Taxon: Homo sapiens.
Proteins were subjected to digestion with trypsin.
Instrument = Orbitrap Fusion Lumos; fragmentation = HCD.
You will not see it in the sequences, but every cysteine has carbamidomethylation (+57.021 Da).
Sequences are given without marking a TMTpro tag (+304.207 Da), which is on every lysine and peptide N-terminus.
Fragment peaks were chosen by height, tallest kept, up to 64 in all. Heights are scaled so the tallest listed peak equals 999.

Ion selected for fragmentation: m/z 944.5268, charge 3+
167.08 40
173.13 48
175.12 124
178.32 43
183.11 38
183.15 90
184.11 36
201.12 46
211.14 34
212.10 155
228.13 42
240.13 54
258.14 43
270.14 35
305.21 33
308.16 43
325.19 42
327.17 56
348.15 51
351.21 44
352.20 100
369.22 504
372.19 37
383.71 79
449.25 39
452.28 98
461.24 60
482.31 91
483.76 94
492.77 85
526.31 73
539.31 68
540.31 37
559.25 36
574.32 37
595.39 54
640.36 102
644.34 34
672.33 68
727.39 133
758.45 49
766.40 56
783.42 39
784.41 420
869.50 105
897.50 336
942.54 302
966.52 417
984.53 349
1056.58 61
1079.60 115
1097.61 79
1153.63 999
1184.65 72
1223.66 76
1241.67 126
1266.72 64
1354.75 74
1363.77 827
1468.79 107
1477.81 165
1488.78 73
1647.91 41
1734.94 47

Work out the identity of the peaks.
- y1 +R, 175.12
- y3 +PP, 369.22
- y4 +L, 482.31
- y5 +L, 595.39
- y6 +Y, 758.45
- y8 +PS, 942.54
- y9 +N, 1056.58
- y10 +P, 1153.63
- y11 +L, 1266.72
- y12 +P, 1363.77
- y13 +N, 1477.81
- y15 +GL, 1647.91
- y16 +S, 1734.94
- b1 +F, 452.28
- b2 +S, 539.31
- b3 +T, 640.36
- b4 +S, 727.39
- b5 +G, 784.41
- b6 +L, 897.50
- b7 +S, 984.53
- b8 +I, 1097.61
- b9 +S, 1184.65
- b10 +G, 1241.67
- b11 +L, 1354.75
- b12 +N, 1468.79
- y3-H2O, 351.21
- y3-NH3, 352.20
- b5-H2O, 766.40
- b7-H2O, 966.52
- b8-H2O, 1079.60
- b10-H2O, 1223.66
- a6, 869.50
- LS-CO internal, 173.13
- LS-H2O internal, 183.11
- PL-CO internal, 183.15
- NP-CO internal, 184.11
- LS internal, 201.12
- PL internal, 211.14
- NP internal, 212.10
- LN internal, 228.13
- SGL-H2O internal, 240.13
- SGL internal, 258.14
- LNP internal, 325.19
- PSY internal, 348.15
- SGLN internal, 372.19
- PSYL internal, 461.24
- PNPSY internal, 559.25
- PSYLL internal, 574.32
- PNPSYL internal, 672.33
- cleaved tag, 305.21

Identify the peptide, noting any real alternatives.
#1 FSTSGLSISGLNPLPNPSYLLPPR (confidence 99%)

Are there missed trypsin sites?
Zero missed sites.

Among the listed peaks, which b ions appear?
b1, b2, b3, b4, b5, b6, b7, b8, b9, b10, b11 and b12.